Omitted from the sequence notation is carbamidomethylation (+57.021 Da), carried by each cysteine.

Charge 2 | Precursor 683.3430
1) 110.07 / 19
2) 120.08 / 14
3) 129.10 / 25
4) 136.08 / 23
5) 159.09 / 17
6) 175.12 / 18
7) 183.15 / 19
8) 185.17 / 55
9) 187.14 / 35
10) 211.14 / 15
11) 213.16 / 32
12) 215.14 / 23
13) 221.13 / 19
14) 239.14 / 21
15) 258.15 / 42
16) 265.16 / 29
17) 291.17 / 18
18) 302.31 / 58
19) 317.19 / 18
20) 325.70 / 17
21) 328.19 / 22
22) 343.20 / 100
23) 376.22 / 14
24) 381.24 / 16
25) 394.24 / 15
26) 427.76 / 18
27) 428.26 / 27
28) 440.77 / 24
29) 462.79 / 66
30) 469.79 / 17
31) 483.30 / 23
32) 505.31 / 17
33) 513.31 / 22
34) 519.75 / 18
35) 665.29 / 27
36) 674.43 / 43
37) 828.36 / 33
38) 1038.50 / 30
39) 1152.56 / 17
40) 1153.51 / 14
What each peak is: {"y6": 665.29, "y7 +Y": 828.36, "y9 +PL": 1038.50, "y9^2+": 519.75, "b2 +LV": 213.16, "b3 +D": 328.19, "a2": 185.17, "imm. Y": 136.08}
Best hit: LVDPLYSMKEGN
Certainty: probable, 90%
Mods: none
Chemical formula: C60H96N14O20S
Theoretical neutral mass: 1364.6646 Da
Cleavages seen: 4 of 11
Source protein: Glucosamine-6-phosphate deaminase 2 (GNPDA2, Q17QL1)
Location: 265-276
Taxon: Bos taurus

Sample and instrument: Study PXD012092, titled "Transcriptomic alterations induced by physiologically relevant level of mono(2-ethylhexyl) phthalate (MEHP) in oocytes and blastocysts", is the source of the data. The sample derives from Bos taurus. Proteins were subjected to digestion with trypsin. Acquired on Q Exactive.